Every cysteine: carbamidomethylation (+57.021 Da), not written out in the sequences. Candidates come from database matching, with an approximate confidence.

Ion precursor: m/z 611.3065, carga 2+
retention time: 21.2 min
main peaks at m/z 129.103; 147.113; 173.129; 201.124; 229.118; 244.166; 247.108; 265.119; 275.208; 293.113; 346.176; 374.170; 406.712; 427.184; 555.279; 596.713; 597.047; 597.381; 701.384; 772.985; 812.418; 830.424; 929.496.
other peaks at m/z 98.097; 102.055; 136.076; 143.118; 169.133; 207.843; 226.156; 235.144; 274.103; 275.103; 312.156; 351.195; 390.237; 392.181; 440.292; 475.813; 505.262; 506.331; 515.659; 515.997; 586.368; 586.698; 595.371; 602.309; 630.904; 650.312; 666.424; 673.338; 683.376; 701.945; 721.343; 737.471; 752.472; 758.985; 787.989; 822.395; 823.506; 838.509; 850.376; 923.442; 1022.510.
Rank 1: EYVEPVDDKK
Probability correct: 0.99
Calculated monoisotopic mass: 1220.5925 Da | Explained intensity: 49% | Bonds covered: 7 of 9 | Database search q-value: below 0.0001
Fragment assignments:
* 701.384 = y6
* 265.119 = a2
* 293.113 = b2
* 129.103 = y1-H2O
* 830.424 = y7
* 929.496 = y8
* 812.418 = y7-H2O
* 275.208 = y2
* 555.279 = internal PVDDK
* 374.170 = b3-H2O
* 427.184 = internal PVDD
* 229.118 = internal VE
* 406.712 = y7-H2O^2
* 147.113 = y1
* 275.103 = b2-H2O
* 505.262 = y4
* 351.195 = y6^2
* 392.181 = b3
* 390.237 = y3
* 136.076 = imm. Y
* 102.055 = a1
* 683.376 = y6-H2O
* 312.156 = internal PVD
Likely interfering peptide: TVVTTAGTTSER, 2+, precursor 611.82. Ions: b2 201.124, y6 650.312, y7 721.343, y8 822.395, y9 923.442, y10 1022.510

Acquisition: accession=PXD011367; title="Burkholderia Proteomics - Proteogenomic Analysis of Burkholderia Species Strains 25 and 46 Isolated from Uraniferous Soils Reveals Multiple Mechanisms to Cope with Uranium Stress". The sample originates from Burkholderia sp. H5.7(2011). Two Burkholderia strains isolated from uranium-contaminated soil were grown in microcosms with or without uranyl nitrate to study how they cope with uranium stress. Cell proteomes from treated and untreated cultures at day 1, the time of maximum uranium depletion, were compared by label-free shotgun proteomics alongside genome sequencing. Sample details: strain: SRS-46; genome: SAMN08567954; material: cells; treatment: untreated (no uranium); dose: 0 µM uranium; time: 1 day; medium: 4 M medium with 0.04% yeast extract. Proteolytic enzyme: trypsin. The mass spectrometer used for acquisition was Q Exactive.